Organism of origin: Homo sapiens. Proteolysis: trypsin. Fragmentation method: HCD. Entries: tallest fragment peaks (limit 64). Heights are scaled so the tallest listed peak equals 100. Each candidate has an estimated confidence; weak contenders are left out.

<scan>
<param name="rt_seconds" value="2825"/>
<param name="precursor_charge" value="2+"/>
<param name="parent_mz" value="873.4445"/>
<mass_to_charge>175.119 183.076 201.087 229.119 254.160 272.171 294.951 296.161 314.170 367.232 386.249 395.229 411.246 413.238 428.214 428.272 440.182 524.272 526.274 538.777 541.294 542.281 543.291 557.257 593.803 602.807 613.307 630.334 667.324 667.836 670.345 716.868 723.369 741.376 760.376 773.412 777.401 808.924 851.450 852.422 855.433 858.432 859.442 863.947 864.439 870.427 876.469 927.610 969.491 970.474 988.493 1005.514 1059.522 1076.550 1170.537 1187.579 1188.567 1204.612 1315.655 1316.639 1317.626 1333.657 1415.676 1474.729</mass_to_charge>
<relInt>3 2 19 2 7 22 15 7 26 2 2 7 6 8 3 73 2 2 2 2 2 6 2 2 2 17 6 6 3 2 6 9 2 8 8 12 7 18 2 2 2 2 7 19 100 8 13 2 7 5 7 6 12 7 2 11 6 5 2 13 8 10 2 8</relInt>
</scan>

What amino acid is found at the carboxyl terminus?
Arginine [R].

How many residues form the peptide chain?
The peptide is 15 residues long.

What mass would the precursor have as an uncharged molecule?
1744.874 Da, calculated as (m/z − 1.00728) × 2.

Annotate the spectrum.
175.12 y1+; 183.08 b2-H2O+; 201.09 b2+; 229.12 internal VQ(deam); 254.16 y2-H2O+; 272.17 y2+; 296.16 b3-H2O+; 314.17 b3+; 395.23 b4-H2O+; 411.25 y3-NH3+; 413.24 b4+; 428.21 internal VQ(deam)QA; 428.27 y3+; 524.27 b5-H2O+; 526.27 y4-NH3+; 538.78 y9++; 542.28 b5+; 543.29 y4+; 593.80 y10-H2O++; 602.81 y10++; 613.31 y5-NH3+; 630.33 y5+; 667.32 y11++; 670.35 b6+; 716.87 y12++; 723.37 b7-H2O+; 741.38 b7+; 760.38 y6-NH3+; 773.41 y13++; 777.40 y6+; 808.92 y14++; 852.42 b8-H2O+; 859.44 y7-NH3+; 864.44 precursor-H2O++; 870.43 b8+; 876.47 y7+; 969.49 b9+; 988.49 y8-NH3+; 1005.51 y8+; 1059.52 y9-NH3+; 1076.55 y9+; 1187.58 y10-NH3+; 1204.61 y10+; 1315.66 y11-H2O+; 1316.64 y11-NH3+; 1333.66 y11+; 1415.68 y12-NH3+; 1474.73 b13+

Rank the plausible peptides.
1. EALVQ(deam)QAEVFSDRPR (confidence 98%)

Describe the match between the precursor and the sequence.
With a calculated m/z of 873.4445, the error comes to 0.0 ppm.